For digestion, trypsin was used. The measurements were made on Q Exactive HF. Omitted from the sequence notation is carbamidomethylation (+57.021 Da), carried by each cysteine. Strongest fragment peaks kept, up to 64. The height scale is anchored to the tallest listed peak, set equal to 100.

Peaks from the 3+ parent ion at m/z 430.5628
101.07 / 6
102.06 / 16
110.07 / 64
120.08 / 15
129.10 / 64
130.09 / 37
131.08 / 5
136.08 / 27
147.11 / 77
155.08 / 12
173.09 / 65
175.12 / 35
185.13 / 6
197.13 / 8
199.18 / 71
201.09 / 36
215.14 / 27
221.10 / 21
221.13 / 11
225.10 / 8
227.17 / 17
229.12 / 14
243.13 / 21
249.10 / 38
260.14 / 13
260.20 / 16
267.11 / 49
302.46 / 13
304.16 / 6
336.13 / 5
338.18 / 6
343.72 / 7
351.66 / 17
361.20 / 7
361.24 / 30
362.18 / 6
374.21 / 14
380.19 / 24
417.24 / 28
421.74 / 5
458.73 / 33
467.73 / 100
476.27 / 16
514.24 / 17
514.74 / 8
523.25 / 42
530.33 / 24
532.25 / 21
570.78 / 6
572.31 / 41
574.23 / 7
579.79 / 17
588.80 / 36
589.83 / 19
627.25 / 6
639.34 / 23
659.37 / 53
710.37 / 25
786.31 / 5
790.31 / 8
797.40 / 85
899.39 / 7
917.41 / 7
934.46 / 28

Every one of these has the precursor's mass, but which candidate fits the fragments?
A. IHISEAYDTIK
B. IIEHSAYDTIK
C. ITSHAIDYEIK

B - IIEHSAYDTIK. Matched b and y ions: 7 for A, 12 for B and 4 for C.

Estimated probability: 0.99
Labelled peaks: 102.06 [immonium E] | 110.07 [immonium H] | 129.10 [y1-18] | 130.09 [y1-17] | 136.08 [immonium Y] | 147.11 [y1] | 197.13 [internal TI-18] | 199.18 [a2] | 215.14 [internal TI] | 225.10 [internal HS] | 227.17 [b2] | 243.13 [internal IE] | 249.10 [internal EH-18] | 260.20 [y2] | 267.11 [internal EH] | 361.24 [y3] | 362.18 [internal IEH-18] | 380.19 [internal IEH] | 458.73 [y8-18^2+] | 467.73 [y8^2+] | 476.27 [y4] | 523.25 [y9-18^2+] | 532.25 [y9^2+] | 579.79 [y10-18^2+] | 588.80 [y10^2+] | 639.34 [y5] | 710.37 [y6] | 797.40 [y7] | 934.46 [y8]